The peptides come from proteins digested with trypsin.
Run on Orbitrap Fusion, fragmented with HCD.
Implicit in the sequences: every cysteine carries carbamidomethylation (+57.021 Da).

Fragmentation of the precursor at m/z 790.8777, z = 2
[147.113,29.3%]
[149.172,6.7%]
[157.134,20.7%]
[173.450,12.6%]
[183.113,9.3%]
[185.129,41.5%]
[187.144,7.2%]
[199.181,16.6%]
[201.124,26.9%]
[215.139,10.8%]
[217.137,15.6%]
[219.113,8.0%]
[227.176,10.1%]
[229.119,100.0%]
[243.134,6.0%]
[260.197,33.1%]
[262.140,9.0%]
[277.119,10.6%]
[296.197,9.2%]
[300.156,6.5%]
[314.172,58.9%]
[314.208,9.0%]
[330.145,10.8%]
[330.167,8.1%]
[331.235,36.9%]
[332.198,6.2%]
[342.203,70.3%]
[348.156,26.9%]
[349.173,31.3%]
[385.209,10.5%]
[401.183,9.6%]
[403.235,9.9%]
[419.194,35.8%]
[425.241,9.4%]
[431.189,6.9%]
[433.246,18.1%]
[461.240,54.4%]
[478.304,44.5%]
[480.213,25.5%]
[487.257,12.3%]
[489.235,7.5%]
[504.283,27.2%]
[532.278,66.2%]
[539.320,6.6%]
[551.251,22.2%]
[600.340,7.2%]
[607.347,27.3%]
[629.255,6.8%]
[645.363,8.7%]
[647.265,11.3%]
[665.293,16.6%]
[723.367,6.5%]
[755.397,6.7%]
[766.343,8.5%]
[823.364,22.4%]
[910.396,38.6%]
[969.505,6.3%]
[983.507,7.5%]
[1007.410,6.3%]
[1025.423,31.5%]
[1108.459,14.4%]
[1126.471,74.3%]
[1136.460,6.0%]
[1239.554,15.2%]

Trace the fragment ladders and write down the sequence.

Since the precursor at m/z 790.8777 has charge 2+, its neutral mass is 1579.741 Da.

y series, C-terminal end first, starting from the mass of water plus a proton (19.018):
y1 147.113: +128.095 = K
y2 262.140: +115.027 = D
y3 349.173: +87.033 = S
y4 480.213: +131.040 = M
y5 551.251: +71.038 = A
y6 665.293: +114.042 = N
y7 766.343: +101.050 = T
y8 823.364: +57.021 = G
y9 910.396: +87.032 = S
y10 1025.423: +115.027 = D
y11 1126.471: +101.048 = T
y12 1239.554: +113.083 = L/I
Taking the last y ion from MH+ leaves 341.19 = an unresolved gap

b series, N-terminal residue first, counted from a proton (1.007):
b2 229.119: +228.112 = a gap consistent with D + L/I, or E + V, or M + P
b3 342.203: +113.084 = L/I

From these steps alone: <gap 228.112>LLTDSGTNAMSDK. Any L could be I.

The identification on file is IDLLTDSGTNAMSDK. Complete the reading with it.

The gap of 228.112 is ID, calculated 228.111.
Calculated mass 1579.740 Da; observed 1579.741 Da.

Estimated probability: 0.99
Annotation:
- y1, 147.113
- internal LT-CO, 187.144
- internal LL-CO, 199.181
- a2, 201.124
- internal LT, 215.139
- internal LL, 227.176
- b2, 229.119
- y2, 262.140
- a3, 314.208
- internal LTD, 330.167
- b3, 342.203
- y3, 349.173
- y4, 480.213
- y5, 551.251
- y6, 665.293
- y7, 766.343
- y8, 823.364
- y9, 910.396
- y10-H2O, 1007.410
- y10, 1025.423
- y11-H2O, 1108.459
- y11, 1126.471
- y12, 1239.554